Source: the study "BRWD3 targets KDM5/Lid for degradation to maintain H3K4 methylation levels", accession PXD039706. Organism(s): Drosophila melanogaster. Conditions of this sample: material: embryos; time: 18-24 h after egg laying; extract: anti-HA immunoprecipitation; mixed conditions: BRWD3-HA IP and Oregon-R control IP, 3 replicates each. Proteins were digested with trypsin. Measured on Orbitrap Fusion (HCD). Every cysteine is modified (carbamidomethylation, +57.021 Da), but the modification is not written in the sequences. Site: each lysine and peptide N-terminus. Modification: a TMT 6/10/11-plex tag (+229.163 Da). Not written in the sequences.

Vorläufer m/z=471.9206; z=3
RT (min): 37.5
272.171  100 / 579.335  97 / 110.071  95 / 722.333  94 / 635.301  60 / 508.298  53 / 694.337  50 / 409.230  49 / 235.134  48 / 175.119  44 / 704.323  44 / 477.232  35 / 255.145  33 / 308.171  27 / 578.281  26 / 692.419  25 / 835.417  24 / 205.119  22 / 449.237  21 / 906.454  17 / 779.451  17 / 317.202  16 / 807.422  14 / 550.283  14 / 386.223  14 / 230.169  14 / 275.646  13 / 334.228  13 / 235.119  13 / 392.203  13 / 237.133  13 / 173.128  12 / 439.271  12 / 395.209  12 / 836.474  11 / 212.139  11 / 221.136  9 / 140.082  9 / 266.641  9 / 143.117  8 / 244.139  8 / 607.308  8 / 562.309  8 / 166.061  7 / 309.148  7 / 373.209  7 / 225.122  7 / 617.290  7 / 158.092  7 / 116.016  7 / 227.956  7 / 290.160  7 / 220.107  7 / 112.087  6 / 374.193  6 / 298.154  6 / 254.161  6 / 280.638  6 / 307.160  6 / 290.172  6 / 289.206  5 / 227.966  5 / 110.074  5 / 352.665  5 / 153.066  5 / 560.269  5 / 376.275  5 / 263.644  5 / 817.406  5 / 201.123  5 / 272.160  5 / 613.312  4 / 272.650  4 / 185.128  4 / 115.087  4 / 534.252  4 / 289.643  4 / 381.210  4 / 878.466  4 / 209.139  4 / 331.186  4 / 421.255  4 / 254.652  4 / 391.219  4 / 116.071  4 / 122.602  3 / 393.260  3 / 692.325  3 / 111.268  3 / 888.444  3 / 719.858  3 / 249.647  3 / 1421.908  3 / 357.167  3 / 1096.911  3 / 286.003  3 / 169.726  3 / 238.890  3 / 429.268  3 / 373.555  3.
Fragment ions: 110.07 imm(H) | 112.09 imm(R-NH3) | 158.09 y1-NH3 | 173.13 internal SL-CO | 175.12 y1 | 185.13 internal LA | 201.12 internal SL | 205.12 y3 2+ | 209.14 internal VH-CO | 230.17 whole tag | 235.12 internal HP | 237.13 internal VH | 254.16 y2-H2O | 254.65 y4 2+ | 255.15 y2-NH3 | 272.16 internal SLA | 272.17 y2 | 289.21 a1 | 290.17 y5 2+ | 308.17 internal AVH | 317.20 b1 | 391.22 y3-H2O | 392.20 y3-NH3 | 409.23 y3 | 421.26 internal LAVH | 449.24 a2 | 477.23 b2 | 508.30 y4 | 550.28 a3 | 560.27 b3-H2O | 562.31 y5-NH3 | 578.28 b3 | 579.34 y5 | 607.31 a4 | 617.29 b4-H2O | 635.30 b4 | 692.42 y6 | 694.34 a5 | 704.32 b5-H2O | 722.33 b5 | 779.45 y7 | 807.42 a6 | 817.41 b6-H2O | 835.42 b6 | 836.47 y8 | 888.44 b7-H2O | 906.45 b7
Potential peptides:
#1 SCTGSLAVHPR, probability 99%
Modified residues: only the fixed ones
Elemental formula: C56[13C]4H101N18[15N]O18S
Theoretical neutral mass: 1412.7397 Da
Precursor error: +0.2 ppm
Cleavages seen: 10 of 10
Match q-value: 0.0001
Observed mass: 1412.740 Da